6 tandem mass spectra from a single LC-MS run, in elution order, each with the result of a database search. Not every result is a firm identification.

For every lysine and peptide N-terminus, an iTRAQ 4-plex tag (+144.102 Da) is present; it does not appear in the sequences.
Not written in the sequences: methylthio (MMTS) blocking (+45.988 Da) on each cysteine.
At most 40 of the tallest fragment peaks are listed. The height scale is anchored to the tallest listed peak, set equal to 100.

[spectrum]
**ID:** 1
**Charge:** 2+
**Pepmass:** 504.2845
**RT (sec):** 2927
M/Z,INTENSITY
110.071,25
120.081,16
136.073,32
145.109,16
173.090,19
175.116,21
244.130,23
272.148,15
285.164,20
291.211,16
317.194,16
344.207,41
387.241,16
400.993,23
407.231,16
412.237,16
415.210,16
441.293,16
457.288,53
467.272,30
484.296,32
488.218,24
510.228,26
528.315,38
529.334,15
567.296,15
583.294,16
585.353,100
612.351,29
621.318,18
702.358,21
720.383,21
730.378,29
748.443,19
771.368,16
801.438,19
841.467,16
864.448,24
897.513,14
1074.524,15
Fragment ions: nothing assigned
Candidates, best first: unassigned

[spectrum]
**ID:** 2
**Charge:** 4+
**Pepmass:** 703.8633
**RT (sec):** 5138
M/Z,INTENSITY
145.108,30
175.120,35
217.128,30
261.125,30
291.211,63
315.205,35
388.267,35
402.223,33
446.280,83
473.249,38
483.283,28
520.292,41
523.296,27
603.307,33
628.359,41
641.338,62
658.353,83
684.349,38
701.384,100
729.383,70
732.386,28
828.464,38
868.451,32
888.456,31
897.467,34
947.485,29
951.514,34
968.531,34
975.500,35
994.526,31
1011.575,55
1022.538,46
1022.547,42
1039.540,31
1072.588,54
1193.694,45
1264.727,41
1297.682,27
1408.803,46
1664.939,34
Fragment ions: nothing assigned
Candidates, best first: not identified

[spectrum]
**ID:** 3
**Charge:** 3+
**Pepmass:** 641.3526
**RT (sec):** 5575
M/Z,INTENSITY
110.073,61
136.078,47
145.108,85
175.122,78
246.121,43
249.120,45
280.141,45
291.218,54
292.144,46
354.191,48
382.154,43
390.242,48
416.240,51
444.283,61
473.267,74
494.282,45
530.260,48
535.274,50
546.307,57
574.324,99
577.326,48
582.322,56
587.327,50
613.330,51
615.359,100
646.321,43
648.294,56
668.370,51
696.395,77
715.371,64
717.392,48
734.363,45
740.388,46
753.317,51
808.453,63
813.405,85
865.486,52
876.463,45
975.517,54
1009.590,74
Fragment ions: nothing assigned
Candidates, best first: unassigned

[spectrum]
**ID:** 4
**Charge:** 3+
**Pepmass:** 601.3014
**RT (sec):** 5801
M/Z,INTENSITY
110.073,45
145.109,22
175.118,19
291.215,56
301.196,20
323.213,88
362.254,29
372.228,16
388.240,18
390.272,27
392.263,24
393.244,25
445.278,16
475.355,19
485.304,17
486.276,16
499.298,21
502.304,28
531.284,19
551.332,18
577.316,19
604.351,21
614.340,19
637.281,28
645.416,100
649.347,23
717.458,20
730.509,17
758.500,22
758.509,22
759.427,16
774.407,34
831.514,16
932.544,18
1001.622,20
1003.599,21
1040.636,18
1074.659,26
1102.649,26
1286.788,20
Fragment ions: nothing assigned
Candidates, best first: no peptide assigned

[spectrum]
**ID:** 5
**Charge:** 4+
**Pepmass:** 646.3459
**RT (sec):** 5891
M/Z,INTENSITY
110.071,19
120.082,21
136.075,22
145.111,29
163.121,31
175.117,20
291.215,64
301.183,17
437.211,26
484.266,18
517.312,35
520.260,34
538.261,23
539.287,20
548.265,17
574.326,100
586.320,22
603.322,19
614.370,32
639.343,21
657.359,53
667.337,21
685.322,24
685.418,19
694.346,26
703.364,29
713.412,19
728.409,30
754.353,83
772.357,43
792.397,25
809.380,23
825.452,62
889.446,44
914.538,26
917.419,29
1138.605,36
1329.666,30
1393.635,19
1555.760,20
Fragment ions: nothing assigned
Candidates, best first: unidentified

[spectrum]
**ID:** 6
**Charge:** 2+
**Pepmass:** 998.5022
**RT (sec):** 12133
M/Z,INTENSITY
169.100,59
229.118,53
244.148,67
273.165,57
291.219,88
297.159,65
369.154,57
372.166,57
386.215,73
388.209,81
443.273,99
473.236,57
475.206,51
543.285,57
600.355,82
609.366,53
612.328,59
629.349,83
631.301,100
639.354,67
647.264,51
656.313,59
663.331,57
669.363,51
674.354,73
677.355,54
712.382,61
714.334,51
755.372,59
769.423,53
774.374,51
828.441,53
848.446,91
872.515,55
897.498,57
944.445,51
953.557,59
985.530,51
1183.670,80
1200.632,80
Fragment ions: nothing assigned
Candidates, best first: not identified

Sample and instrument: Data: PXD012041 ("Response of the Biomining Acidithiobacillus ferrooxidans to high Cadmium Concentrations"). The material is from Acidithiobacillus ferrooxidans ATCC 53993. The sample: strain: ATCC 53993; material: cells; itraq mix: control (114), adapted to 100 mM CdSO4 (115), 60 min shock in 75 mM CdSO4 (116). The digest was prepared with trypsin. The experiment used TripleTOF 5600 as its mass spectrometer.